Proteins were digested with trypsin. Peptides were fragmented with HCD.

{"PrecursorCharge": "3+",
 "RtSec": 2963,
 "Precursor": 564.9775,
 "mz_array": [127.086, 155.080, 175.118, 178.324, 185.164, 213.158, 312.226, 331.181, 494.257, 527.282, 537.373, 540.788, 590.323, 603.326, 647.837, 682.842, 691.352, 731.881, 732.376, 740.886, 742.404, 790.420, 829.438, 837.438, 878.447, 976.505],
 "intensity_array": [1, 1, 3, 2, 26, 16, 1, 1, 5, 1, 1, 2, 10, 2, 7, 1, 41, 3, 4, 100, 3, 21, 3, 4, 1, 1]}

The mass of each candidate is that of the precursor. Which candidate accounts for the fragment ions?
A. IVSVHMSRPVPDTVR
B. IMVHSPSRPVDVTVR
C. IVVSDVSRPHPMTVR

C, peptide IVVSDVSRPHPMTVR. Match counts for b and y ions: 5 for A, 2 for B and 11 for C.

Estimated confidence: high
Fragment annotation: 175.118 y1, 185.164 a2, 213.158 b2, 312.226 b3, 494.257 y13^3+, 527.282 y14^3+, 540.788 y9^2+, 590.323 y10^2+, 603.326 y5, 647.837 y11^2+, 682.842 y12-NH3^2+, 691.352 y12^2+, 731.881 y13-H2O^2+, 732.376 y13-NH3^2+, 740.886 y13^2+, 790.420 y14^2+, 837.438 y7, 976.505 y8-NH3